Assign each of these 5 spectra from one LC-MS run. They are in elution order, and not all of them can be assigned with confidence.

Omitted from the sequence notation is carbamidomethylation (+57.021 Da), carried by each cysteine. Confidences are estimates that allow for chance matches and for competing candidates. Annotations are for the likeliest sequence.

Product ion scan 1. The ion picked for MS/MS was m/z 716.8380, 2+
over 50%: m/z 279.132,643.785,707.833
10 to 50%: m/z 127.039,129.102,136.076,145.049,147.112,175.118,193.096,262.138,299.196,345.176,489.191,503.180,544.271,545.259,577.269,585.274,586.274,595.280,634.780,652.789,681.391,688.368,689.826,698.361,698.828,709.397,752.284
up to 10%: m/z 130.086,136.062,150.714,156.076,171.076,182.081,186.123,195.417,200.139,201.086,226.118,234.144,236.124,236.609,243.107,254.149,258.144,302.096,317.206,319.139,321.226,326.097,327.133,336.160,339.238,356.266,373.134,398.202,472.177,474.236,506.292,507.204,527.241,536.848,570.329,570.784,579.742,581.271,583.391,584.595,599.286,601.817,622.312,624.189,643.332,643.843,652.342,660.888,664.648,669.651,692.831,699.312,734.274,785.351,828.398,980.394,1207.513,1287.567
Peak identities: y1-H2O = 129.102; y1-NH3 = 130.086; y1 = 147.112; y2 = 262.138; b3-H2O = 321.226; b3 = 339.238; b10-H2O++ = 577.269; b10++ = 586.274; b11-H2O++ = 634.780; b11++ = 643.785; y11++ = 652.789; b6 = 681.391; parent-H2O++ = 707.833; y6-H2O = 734.274; y6 = 752.284; y8 = 980.394; y10 = 1207.513
Candidate: KPLNIDHLSDDK plus a calcium ion in place of two protons (+37.947 Da), site not determined - 90%
From protein: Troponin T, fast skeletal muscle (Tnnt3, Q9QZ47); Position in protein: 198-209

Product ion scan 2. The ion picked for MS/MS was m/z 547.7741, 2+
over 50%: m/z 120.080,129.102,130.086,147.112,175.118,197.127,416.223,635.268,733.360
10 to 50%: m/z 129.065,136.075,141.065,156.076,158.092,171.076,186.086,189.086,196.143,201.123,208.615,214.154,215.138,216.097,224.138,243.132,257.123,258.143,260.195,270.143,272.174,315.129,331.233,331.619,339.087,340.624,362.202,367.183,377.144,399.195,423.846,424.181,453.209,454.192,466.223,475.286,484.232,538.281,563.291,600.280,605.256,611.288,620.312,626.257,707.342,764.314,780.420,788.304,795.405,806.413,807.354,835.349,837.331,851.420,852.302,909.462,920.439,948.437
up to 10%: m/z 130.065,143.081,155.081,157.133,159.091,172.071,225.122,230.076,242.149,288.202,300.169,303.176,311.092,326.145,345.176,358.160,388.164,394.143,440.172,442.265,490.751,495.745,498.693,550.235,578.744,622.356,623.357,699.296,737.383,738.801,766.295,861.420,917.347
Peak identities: y1-H2O = 129.102; y1-NH3 = 130.086; y1 = 147.112; a2 = 158.092; b2 = 186.086; y2 = 260.195; b3 = 315.129; y3 = 331.233; y9++ = 490.751; b7 = 764.314; y7 = 780.420; a8 = 807.354; b8 = 835.349; y8 = 909.462; a9 = 920.439; b9 = 948.437
Candidate: NAENAIEALK and a sodium ion in place of a proton (+21.982 Da), position not fixed by the fragments - 90%

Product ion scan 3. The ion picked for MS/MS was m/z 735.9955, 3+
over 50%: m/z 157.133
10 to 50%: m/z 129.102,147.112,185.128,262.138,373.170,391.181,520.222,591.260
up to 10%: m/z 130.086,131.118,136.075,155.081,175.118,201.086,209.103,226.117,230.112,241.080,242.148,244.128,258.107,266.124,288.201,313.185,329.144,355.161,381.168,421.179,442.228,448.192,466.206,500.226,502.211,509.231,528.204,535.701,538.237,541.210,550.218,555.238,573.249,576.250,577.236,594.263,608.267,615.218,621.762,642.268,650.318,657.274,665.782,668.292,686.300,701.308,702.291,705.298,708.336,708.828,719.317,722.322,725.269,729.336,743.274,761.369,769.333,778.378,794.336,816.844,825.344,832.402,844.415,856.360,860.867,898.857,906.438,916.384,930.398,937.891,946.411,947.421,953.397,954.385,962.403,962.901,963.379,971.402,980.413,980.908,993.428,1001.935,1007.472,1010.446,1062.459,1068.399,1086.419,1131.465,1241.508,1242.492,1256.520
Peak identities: y1-H2O = 129.102; y1-NH3 = 130.086; y1 = 147.112; a2 = 157.133; b2 = 185.128; int EA = 201.086; int AH = 209.103; int QT = 230.112; int LQ = 242.148; y2-H2O = 244.128; int QE = 258.107; y2 = 262.138; int HQ = 266.124; b3 = 313.185; int QEA = 329.144; y3-H2O = 373.170; y3 = 391.181; b4 = 442.228; int QEAH = 466.206; y4-H2O = 502.211; y4 = 520.222; y5-H2O = 573.249; y5 = 591.260; y11-NH3++ = 642.268; b6 = 650.318; y6-H2O = 701.308; y6-NH3 = 702.291; y6 = 719.317; b7 = 778.378; y7 = 832.402; b8 = 906.438; y9-H2O = 1068.399; y9 = 1086.419
Candidate: ALQEAHQQTLDDLQAEEDK with an aluminium ion in place of three protons (+23.958 Da) (unlocalised) - 90%

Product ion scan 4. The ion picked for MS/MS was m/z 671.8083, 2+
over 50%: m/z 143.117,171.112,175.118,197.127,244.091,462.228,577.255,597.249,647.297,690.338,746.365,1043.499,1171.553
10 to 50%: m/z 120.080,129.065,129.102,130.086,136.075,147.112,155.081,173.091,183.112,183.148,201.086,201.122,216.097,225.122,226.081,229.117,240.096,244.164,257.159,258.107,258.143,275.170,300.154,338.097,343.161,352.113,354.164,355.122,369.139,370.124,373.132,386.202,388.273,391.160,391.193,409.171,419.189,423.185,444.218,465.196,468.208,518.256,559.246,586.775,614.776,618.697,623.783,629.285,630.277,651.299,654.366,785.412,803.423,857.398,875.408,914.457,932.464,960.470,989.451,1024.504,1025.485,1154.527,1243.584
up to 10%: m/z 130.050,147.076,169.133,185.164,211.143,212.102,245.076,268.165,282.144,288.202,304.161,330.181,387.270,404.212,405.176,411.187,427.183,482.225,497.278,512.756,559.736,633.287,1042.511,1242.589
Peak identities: y1-H2O = 129.102; y1-NH3 = 130.086; y1 = 147.112; b2-H2O = 225.122; y2-H2O = 257.159; y2-NH3 = 258.143; y2 = 275.170; int NEV = 343.161; b3 = 354.164; int E(-18.01)NE = 355.122; int ENE = 373.132; y3-H2O = 386.202; y3 = 404.212; b4 = 468.208; y4 = 518.256; b5 = 597.249; y5-H2O = 629.285; y5 = 647.297; y6 = 746.365; y7-H2O = 857.398; y7 = 875.408; y8 = 989.451
Candidate: ELE(-18.01)NEVENEQK - 55% or E(-18.01)LENEVENEQK - 30%
Too few site-determining ions to place the modification firmly.

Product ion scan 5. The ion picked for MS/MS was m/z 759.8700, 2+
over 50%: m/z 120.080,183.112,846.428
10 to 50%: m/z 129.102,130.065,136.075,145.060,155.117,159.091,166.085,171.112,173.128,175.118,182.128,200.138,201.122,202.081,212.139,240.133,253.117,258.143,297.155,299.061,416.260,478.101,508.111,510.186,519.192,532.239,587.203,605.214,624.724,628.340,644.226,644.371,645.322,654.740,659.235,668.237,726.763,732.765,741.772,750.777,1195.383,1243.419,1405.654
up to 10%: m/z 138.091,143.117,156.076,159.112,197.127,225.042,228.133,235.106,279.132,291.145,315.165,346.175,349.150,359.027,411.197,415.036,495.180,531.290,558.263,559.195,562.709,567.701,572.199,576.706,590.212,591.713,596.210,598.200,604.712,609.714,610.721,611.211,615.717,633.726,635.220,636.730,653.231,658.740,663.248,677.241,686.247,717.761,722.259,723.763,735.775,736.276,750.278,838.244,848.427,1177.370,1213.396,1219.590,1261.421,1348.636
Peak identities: Imm-Y = 136.075; a2 = 143.117; b2 = 171.112; y1 = 175.118; y3 = 416.260; y4 = 531.290; y5 = 644.371; y7 = 846.428; y10 = 1219.590; y11 = 1348.636; y12 = 1405.654
Candidate: IGED(-18.01)YISDLDQLR - 80% or another sequence or form - 20%

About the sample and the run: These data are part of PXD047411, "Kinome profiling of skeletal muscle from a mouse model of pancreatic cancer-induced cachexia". The biological material was derived from Mus musculus. The study examines how pancreatic cancer-induced cachexia changes the active kinome of skeletal muscle. Mice received orthotopic pancreatic cancer cells or a sham surgery. Quadriceps muscle was collected when tumour-bearing mice showed cachexia and was profiled by kinase inhibitor bead enrichment and LC-MS/MS. Sample conditions: strain: C57BL/6J; material: quadriceps muscle; extract: multiplexed kinase inhibitor bead enrichment. The protein sample was treated with trypsin for digestion. Spectra were recorded on Q Exactive HF using HCD fragmentation.